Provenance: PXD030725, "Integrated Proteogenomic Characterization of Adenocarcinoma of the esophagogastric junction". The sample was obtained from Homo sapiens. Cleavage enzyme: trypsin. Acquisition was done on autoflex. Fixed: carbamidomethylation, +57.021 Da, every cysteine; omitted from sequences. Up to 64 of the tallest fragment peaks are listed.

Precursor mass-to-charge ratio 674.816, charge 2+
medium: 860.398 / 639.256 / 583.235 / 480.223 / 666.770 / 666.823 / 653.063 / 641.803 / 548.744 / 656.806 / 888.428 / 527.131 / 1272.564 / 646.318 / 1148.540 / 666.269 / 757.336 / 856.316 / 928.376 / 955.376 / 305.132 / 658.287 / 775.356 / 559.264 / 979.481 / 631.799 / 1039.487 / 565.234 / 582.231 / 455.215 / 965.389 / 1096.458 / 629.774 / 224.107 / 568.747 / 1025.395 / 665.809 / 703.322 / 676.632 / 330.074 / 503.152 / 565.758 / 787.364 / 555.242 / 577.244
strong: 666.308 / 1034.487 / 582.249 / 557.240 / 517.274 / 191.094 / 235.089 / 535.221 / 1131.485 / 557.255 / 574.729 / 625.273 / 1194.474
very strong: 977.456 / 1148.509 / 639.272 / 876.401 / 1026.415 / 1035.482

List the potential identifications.
SINGTTEENLDR, probability 99%

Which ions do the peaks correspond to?
517.274,y4+
646.318,y5+
775.356,y6+
876.401,y7+
977.456,y8+
1034.487,y9+
1148.509,y10+
703.322,b7+
757.336,y6-H2O+
480.223,y8-H2O++
1131.485,y10-NH3+
565.758,y10-H2O++
557.255,b6-NH3+
665.809,prec-H2O++
666.308,prec-NH3++
1035.482,y9+ isotope

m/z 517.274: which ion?
mz=517.274; ion=y4+; description=the last 4 residues (NLDR), charge 1+

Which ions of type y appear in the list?
y4, y5, y6, y7, y8, y9 and y10.